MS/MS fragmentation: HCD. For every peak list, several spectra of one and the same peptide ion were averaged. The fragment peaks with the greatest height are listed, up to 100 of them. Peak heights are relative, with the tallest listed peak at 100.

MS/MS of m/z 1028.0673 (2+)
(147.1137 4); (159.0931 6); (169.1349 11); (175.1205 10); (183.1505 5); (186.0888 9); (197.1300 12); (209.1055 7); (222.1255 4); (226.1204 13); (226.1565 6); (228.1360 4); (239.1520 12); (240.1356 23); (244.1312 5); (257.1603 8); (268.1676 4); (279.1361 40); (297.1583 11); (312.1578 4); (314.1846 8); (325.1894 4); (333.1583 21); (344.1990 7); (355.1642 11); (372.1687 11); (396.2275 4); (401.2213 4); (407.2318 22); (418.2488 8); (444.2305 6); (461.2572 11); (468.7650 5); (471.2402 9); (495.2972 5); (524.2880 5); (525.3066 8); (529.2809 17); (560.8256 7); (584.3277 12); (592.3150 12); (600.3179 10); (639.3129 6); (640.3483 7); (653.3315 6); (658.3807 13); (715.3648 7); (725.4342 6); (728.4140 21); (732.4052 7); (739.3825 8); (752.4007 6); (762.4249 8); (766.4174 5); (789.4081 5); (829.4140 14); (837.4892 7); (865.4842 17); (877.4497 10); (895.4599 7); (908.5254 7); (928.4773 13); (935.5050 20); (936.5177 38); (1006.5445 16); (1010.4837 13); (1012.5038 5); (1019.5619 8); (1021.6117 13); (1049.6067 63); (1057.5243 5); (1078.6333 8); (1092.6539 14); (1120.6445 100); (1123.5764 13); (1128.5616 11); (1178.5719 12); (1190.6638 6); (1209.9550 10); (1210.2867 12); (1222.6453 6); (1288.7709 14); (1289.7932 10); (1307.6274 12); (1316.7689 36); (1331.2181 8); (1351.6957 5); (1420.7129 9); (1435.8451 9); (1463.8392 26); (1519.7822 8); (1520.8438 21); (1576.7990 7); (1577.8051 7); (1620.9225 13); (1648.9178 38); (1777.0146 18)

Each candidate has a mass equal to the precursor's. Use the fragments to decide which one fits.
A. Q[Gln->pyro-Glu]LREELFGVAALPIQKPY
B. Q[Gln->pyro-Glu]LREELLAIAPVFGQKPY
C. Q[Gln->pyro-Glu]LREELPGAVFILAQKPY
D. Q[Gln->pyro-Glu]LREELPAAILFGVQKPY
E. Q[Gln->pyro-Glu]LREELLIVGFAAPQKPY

Result: B, Q[Gln->pyro-Glu]LREELLAIAPVFGQKPY. b and y ions that find a matching peak: 7 for A, 19 for B, 9 for C, 7 for D and 9 for E.

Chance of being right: 99%
Fragment ions: y2+ 279.14; y3+ 407.23; y5+ 592.32; y6+ 739.38; y8+ 935.51; y9+ 1006.54; y11+ 1190.66; b5+ 639.31; b6+ 752.40; b7+ 865.48; b8+ 936.52; b9+ 1049.61; b9++ 525.31; b10+ 1120.64; b10++ 560.83; b12+ 1316.77; b13+ 1463.84; b15+ 1648.92; b16+ 1777.01; a2+ 197.13; a7+ 837.49; a8+ 908.53; a9+ 1021.61; a10+ 1092.65; a12+ 1288.77; a13+ 1435.85; a15+ 1620.92; parent-NH3++ 1019.56; internal GQ 186.09; internal KP 226.16; internal QK 257.16; internal APV 268.17; internal GQK 314.18; internal FGQ 333.16; internal PVF 344.20; internal PVFG 401.22; internal FGQK 461.26; internal PVFGQ 529.28; a12+ iso1 1289.79